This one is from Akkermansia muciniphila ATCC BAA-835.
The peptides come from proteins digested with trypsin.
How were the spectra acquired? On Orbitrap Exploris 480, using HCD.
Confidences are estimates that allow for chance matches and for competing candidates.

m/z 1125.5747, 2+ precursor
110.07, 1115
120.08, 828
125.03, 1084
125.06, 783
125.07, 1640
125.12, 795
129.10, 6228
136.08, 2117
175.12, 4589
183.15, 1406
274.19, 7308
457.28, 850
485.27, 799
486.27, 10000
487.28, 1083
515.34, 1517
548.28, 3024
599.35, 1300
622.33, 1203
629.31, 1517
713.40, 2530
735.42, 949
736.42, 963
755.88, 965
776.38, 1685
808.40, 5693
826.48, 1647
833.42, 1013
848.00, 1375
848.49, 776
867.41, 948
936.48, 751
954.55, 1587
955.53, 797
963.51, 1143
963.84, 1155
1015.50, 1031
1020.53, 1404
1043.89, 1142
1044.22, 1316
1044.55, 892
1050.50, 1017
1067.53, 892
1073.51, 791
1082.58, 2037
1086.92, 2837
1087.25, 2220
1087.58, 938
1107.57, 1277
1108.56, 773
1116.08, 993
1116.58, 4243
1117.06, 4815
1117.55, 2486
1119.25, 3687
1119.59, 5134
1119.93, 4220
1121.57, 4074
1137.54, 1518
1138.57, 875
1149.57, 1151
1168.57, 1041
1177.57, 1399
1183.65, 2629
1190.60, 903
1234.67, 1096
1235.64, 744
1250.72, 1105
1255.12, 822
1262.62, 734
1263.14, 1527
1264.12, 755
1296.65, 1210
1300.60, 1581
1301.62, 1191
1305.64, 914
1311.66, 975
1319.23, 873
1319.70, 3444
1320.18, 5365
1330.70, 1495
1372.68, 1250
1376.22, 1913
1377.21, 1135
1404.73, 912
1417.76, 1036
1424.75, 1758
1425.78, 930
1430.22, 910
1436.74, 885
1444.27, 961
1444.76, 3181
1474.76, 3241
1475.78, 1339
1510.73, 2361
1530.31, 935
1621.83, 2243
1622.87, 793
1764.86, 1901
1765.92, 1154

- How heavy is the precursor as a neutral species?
  It comes to 2249.135 Da, via (m/z − 1.00728) × 2.

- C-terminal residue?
  Arginine, R.

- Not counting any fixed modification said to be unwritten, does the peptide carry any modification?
  No modifications to list.

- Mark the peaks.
  m/z 486.27: y4
m/z 274.19: y2
m/z 1117.06: precursor-NH3 2+
m/z 175.12: y1
m/z 1116.58: precursor-H2O 2+
m/z 1474.76: y13
m/z 1183.65: y10
m/z 713.40: y6
m/z 1621.83: y14
m/z 1082.58: y9
m/z 1764.86: b15
m/z 776.38: b6
m/z 826.48: y7
m/z 954.55: y8
m/z 629.31: b5
m/z 1330.70: y11
m/z 599.35: y5
m/z 1168.57: b10
m/z 1417.76: y12
m/z 833.42: b7
m/z 867.41: y15-NH3 2+
m/z 120.08: immonium F

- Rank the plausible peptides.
  KIEEEFGSFTQQLNIPDVR 0.99

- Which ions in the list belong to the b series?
  b5, b6, b7, b10 and b15.

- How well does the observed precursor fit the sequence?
  The theoretical m/z is 1125.5737, which gives an error of +0.9 ppm.